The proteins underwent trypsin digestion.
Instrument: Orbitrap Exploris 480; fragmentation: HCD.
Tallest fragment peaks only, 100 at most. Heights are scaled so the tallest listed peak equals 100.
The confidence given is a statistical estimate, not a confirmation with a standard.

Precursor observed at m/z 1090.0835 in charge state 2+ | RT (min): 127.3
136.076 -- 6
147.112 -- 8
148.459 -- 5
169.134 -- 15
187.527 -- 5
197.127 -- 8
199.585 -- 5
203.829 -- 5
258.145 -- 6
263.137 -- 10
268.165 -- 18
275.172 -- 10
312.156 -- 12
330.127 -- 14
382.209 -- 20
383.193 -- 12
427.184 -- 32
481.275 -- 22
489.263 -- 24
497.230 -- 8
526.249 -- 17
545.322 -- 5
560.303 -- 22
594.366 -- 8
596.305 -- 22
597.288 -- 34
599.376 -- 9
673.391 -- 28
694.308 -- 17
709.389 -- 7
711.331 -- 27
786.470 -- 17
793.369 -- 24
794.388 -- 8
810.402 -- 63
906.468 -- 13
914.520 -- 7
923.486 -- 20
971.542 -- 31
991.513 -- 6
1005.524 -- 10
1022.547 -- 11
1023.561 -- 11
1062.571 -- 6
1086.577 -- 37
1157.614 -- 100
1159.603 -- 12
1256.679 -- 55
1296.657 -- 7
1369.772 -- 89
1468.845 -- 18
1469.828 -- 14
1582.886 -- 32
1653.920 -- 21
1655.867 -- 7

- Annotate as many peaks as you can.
  147.112 → y1
169.134 → int(PV-CO)
197.127 → int(PV)
258.145 → y2-NH3
268.165 → int(PVA)
275.172 → y2
312.156 → int(VDP)
330.127 → b3
382.209 → int(PVAN)
383.193 → int(DPVA)
427.184 → b4
481.275 → int(PVANV)
489.263 → y4
526.249 → b5
560.303 → y5
597.288 → b6
673.391 → y6
694.308 → b7-NH3
711.331 → b7
786.470 → y7
793.369 → b8-NH3
810.402 → b8
906.468 → b9-NH3
914.520 → y9
923.486 → b9
971.542 → y10
1005.524 → b10-NH3
1022.547 → b10
1023.561 → y21-H2O²⁺
1086.577 → y11
1157.614 → y12
1256.679 → y13
1369.772 → y14
1468.845 → y15
1582.886 → y16
1653.920 → y17

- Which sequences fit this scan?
  DVDPVANVLVADGGAILADVQK
Estimated confidence: very high, 99%